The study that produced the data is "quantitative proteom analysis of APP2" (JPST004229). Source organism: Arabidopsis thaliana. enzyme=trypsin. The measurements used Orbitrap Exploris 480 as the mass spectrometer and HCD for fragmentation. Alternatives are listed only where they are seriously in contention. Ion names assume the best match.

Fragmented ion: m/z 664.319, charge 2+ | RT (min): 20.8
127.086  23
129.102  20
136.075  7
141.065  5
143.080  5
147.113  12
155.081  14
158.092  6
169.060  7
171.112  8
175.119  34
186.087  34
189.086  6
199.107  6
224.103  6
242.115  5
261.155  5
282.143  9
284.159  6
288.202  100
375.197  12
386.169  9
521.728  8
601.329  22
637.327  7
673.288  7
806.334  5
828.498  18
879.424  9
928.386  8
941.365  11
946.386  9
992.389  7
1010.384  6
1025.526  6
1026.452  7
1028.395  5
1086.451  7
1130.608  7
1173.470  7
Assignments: y1+ at 147.113, y2+ at 261.155, y3+ at 375.197, y5+ at 637.327, y7+ at 879.424, y8+ at 1026.452, b2+ at 189.086, y1-H2O+ at 129.102, b3-H2O+ at 284.159, b6-H2O+ at 673.288, imm. Y at 136.075
Rank 1: TSLM(+15.99)NQYVNNK
Probability: 99%
Next best: -
Theoretical neutral mass: 1326.6238 Da | Explained intensity: 20% | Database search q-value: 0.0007 | Source protein: Ras-related protein RABG3b (RABG3B, O04157) | Protein's organism: Arabidopsis thaliana | Precursor neutral mass: 1326.623 Da | Order taken from the database: T1-S2, N5-Q6, Y7-V8